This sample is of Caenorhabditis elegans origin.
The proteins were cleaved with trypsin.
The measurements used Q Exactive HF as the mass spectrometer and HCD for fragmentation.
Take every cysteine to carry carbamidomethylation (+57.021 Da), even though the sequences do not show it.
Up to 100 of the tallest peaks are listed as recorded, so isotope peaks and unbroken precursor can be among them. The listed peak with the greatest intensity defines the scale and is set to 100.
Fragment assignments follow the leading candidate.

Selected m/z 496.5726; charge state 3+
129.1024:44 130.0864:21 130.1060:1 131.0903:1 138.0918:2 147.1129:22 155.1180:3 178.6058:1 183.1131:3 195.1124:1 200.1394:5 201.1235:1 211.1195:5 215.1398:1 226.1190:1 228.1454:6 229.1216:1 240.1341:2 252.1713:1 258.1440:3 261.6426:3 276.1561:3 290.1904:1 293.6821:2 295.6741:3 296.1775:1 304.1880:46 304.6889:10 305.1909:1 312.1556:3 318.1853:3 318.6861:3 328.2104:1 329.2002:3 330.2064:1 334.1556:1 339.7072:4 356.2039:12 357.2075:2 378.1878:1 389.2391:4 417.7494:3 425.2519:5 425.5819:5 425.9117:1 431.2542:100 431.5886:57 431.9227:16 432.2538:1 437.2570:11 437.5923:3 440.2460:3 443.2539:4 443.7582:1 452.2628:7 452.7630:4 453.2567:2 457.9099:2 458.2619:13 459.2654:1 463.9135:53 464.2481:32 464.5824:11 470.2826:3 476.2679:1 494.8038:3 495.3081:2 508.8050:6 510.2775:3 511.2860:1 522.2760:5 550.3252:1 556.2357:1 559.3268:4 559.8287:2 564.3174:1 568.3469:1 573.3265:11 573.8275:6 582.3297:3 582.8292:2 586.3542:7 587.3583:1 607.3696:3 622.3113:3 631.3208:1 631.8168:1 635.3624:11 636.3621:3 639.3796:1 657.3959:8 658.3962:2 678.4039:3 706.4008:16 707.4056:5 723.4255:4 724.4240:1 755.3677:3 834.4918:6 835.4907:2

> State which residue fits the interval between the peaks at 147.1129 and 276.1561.
The two peaks differ by 129.0432; this matches glutamate (E), residue mass 129.0426.

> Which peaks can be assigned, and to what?
y1 147.1129
y2 276.1561
y3 389.2391
y4 556.2357
y6 755.3677
y6²⁺ 378.1878
b2 228.1454
b3 356.2039
b3²⁺ 178.6058
b4 453.2567
y1-H2O 129.1024
y1-NH3 130.0864
y2-H2O 258.1440
y4-H3PO4 458.2619
y5-H3PO4 586.3542
y5-H3PO4²⁺ 293.6821
y5-NH3²⁺ 334.1556
y6-H3PO4 657.3959
y6-H3PO4²⁺ 329.2002
b2-NH3 211.1195
b5-H3PO4 522.2760
b5-H3PO4²⁺ 261.6426
b6-H3PO4 635.3624
b6-H3PO4²⁺ 318.1853
b7-H3PO4 706.4008
b8-H3PO4 834.4918
b8-H3PO4²⁺ 417.7494
b11-H3PO4²⁺ 622.3113
a3 328.2104
precursor-H3PO4³⁺ 463.9135
AK internal 200.1394
QP internal 226.1190
y1-H2O isotope 130.1060
y1-NH3 isotope 131.0903
b3 isotope 357.2075
y4-H3PO4 isotope 459.2654
precursor-H3PO4³⁺ isotope 464.2481
precursor-H3PO4³⁺ 2nd isotope 464.5824
y5-H3PO4 isotope 587.3583
b6-H3PO4 isotope 636.3621
y6-H3PO4 isotope 658.3962
b7-H3PO4 isotope 707.4056
b8-H3PO4 isotope 835.4907

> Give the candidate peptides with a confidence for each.
- ARQPS[Phospho]IAKS[Phospho]LEK: near certain, 99%